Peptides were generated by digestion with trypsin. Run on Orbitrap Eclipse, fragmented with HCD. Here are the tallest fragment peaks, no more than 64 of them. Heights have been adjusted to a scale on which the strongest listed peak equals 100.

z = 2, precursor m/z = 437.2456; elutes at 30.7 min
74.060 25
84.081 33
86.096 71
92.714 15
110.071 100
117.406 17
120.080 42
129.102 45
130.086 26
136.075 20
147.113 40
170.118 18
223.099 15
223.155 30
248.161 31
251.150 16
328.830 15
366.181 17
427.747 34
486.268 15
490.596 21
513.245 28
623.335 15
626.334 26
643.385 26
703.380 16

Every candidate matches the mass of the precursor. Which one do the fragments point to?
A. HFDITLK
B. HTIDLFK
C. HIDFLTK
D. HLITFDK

C, peptide HIDFLTK. Looking at matched b and y ions, we get 2 for A, 1 for B, 7 for C and 3 for D.

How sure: secure, 99%
Identified fragments: {"110.071": "immonium H", "86.096": "immonium L/I", "129.102": "y1-H2O+", "120.080": "immonium F", "147.113": "y1+", "84.081": "immonium K-NH3", "248.161": "y2+", "223.155": "a2+", "513.245": "b4+", "130.086": "y1-NH3+", "626.334": "b5+", "74.060": "immonium T", "366.181": "b3+", "251.150": "b2+", "623.335": "y5+"}